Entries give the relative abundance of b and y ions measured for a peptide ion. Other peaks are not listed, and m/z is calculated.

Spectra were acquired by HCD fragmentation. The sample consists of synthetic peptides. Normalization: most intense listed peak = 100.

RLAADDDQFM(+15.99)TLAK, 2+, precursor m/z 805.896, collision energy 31
* 147.113,73 (y(1))
* 218.150,82 (y(2))
* 331.234,36 (y(3))
* 341.230,18 (b(3))
* 412.267,36 (b(4))
* 432.282,27 (y(4))
* 516.741,27 (b(9)++)
* 527.294,100 (b(5))
* 590.259,45 (b(10)++)
* 640.782,55 (b(11)++)
* 642.321,55 (b(6))
* 697.324,18 (b(12)++)
* 757.348,45 (b(7))
* 885.406,82 (b(8))
* 1032.474,73 (b(9))
* 1084.498,45 (y(9))
* 1179.510,27 (b(10))

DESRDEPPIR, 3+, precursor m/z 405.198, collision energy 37
* 175.119,96 (y(1))
* 193.132,3 (y(3)++)
* 241.658,11 (y(4)++)
* 244.609,2 (b(4)++)
* 245.077,12 (b(2))
* 288.203,15 (y(2))
* 385.256,100 (y(3))
* 441.743,3 (y(7)++)
* 482.309,70 (y(4))
* 485.259,36 (y(8)++)
* 488.210,39 (b(4))
* 549.781,2 (y(9)++)
* 603.237,18 (b(5))
* 611.351,5 (y(5))
* 726.378,7 (y(6))
* 732.279,15 (b(6))

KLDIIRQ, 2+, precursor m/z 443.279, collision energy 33
* 147.076,5 (y(1))
* 242.186,8 (b(2))
* 303.178,6 (y(2))
* 357.213,6 (b(3))
* 370.245,5 (b(6)++)
* 416.262,15 (y(3))
* 470.297,2 (b(4))
* 529.346,33 (y(4))
* 583.381,1 (b(5))
* 644.373,100 (y(5))
* 739.482,1 (b(6))
* 757.457,75 (y(6))

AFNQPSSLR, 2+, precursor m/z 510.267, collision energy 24
* 175.119,3 (y(1))
* 219.113,14 (b(2))
* 288.203,1 (y(2))
* 333.156,8 (b(3))
* 375.235,3 (y(3))
* 401.214,13 (y(7)++)
* 461.214,12 (b(4))
* 462.267,4 (y(4))
* 474.749,4 (y(8)++)
* 559.320,100 (y(5))
* 687.378,16 (y(6))
* 801.421,36 (y(7))

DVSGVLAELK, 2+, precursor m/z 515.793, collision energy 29
* 147.113,3 (y(1))
* 215.103,33 (b(2))
* 260.197,6 (y(2))
* 302.135,6 (b(3))
* 359.156,5 (b(4))
* 389.239,3 (y(3))
* 408.745,3 (y(8)++)
* 458.225,3 (b(5))
* 460.277,9 (y(4))
* 573.361,22 (y(5))
* 672.429,6 (y(6))
* 729.451,20 (y(7))
* 816.483,100 (y(8))

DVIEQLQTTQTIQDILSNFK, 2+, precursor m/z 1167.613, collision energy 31
* 147.113,49 (y(1))
* 215.103,82 (b(2))
* 294.181,44 (y(2))
* 328.187,68 (b(3))
* 408.224,28 (y(3))
* 457.229,49 (b(4))
* 495.256,100 (y(4))
* 585.288,60 (b(5))
* 608.340,85 (y(5))
* 698.372,48 (b(6))
* 721.424,39 (y(6))
* 826.430,26 (b(7))
* 836.451,45 (y(7))
* 964.510,29 (y(8))
* 1077.594,27 (y(9))
* 1178.642,44 (y(10))
* 1306.700,30 (y(11))
* 1407.748,43 (y(12))
* 1508.796,40 (y(13))
* 1636.854,26 (y(14))
* 1749.938,23 (y(15))

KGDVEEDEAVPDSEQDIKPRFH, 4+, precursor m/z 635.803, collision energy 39
* 156.077,100 (y(1))
* 186.124,3 (b(2))
* 301.151,7 (b(3))
* 303.145,6 (y(2))
* 342.701,2 (y(5)++)
* 387.169,3 (b(7)++)
* 399.243,3 (y(6)++)
* 400.219,9 (b(4))
* 459.246,6 (y(3))
* 490.244,7 (y(12)+++)
* 520.785,5 (y(8)++)
* 529.262,12 (b(5))
* 556.299,83 (y(4))
* 585.307,4 (y(9)++)
* 628.823,19 (y(10)++)
* 658.304,11 (b(6))
* 684.394,30 (y(5))
* 686.336,20 (y(11)++)
* 734.863,46 (y(12)++)
* 773.331,21 (b(7))
* 797.478,30 (y(6))
* 902.374,29 (b(8))
* 912.505,18 (y(7))
* 973.411,49 (b(9))
* 1040.564,12 (y(8))
* 1072.479,6 (b(10))

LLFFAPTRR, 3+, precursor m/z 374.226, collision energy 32
* 175.119,58 (y(1))
* 227.175,13 (b(2))
* 265.164,36 (y(4)++)
* 300.682,36 (y(5)++)
* 331.220,2 (y(2))
* 374.217,59 (y(6)++)
* 432.268,3 (y(3))
* 447.751,100 (y(7)++)
* 504.293,38 (y(8)++)
* 529.320,31 (y(4))
* 600.358,17 (y(5))
* 747.426,9 (y(6))